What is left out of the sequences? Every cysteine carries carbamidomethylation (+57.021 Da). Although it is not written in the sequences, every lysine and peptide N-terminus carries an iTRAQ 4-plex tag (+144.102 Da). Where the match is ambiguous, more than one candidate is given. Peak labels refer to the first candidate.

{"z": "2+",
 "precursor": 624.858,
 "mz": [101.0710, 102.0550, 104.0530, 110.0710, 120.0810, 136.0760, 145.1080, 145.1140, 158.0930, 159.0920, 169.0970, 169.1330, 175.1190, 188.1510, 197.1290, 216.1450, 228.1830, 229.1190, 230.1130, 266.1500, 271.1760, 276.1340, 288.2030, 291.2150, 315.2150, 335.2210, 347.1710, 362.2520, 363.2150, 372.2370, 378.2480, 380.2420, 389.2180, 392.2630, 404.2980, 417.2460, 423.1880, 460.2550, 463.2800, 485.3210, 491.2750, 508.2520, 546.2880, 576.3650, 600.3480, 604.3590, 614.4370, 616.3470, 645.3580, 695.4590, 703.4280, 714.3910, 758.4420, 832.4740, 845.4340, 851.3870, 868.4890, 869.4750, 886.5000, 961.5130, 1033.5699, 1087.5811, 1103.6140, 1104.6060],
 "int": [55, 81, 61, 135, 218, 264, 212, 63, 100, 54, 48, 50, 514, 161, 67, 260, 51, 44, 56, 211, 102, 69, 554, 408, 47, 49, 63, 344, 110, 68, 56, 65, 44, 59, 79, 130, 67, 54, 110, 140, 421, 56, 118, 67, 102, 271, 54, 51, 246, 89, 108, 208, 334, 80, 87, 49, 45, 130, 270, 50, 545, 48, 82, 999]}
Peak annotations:
y_1 175.1190
y_2 288.2030
y_3 417.2460
y_4 546.2880
y_5 645.3580
y_6 758.4420
y_7 886.5000
y_8 1033.5699
b_1 216.1450
b_2 363.2150
b_3 491.2750
b_4 604.3590
b_5 703.4280
b_6 832.4740
b_7 961.5130
y_1-NH3 158.0930
y_2-NH3 271.1760
y_7-H2O 868.4890
y_7-NH3 869.4750
a_1 188.1510
a_2 335.2210
a_3 463.2800
a_4 576.3650
parent-NH3++ 616.3470
int(VE) 229.1190
int(FQ) 276.1340
int(FQL) 389.2180
Imm-Q 101.0710
Imm-E 102.0550
Imm-F 120.0810
intact tag 145.1080
Rank 1: AFQLVEEIR
Est. probability: 99%
Monoisotopic mass: 1247.6996 Da
Cleavages seen: 8 of 8
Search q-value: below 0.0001
Species: Mus musculus
Precursor neutral mass: 1247.701 Da
Stretches of unproven order: none

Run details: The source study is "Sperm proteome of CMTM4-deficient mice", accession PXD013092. The sample was obtained from Mus musculus. The proteins had been digested by trypsin. Mass spectrometer: Q Exactive.